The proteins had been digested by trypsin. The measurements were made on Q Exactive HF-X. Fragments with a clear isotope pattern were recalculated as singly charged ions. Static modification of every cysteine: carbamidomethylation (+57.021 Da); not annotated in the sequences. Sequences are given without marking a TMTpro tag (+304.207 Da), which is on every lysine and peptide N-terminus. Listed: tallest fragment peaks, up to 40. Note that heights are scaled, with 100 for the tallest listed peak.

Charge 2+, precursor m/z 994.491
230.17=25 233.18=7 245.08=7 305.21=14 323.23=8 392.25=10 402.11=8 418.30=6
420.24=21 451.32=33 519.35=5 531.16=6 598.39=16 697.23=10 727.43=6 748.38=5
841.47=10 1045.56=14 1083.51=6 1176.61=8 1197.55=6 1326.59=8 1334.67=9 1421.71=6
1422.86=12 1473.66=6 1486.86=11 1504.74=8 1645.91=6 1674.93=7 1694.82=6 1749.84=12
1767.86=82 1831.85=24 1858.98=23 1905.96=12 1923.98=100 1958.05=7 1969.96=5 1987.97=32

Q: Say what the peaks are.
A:
451.32 → y1 +K
598.39 → y2 +F
727.43 → y3 +E
841.47 → y4 +N
1045.56 → y6 +GF
1176.61 → y7 +M
1334.67 → y9 +GT
1421.71 → y10 +S
420.24 → b1 +D
1504.74 → y11-CH4SO
748.38 → b5-CH4SO
1083.51 → b8-CH4SO
1197.55 → b9-CH4SO
1326.59 → b10-CH4SO
1473.66 → b11-CH4SO
392.25 → a1
1987.97 → precursor
305.21 → intact tag

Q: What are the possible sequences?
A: DM(+15.99)SGTMGFNEFK (confidence 99%)

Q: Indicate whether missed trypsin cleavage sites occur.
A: No, none.

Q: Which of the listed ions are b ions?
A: b1.

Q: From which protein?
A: Sorcin (SRI, A0A9F2NCG8), residues 82 to 93.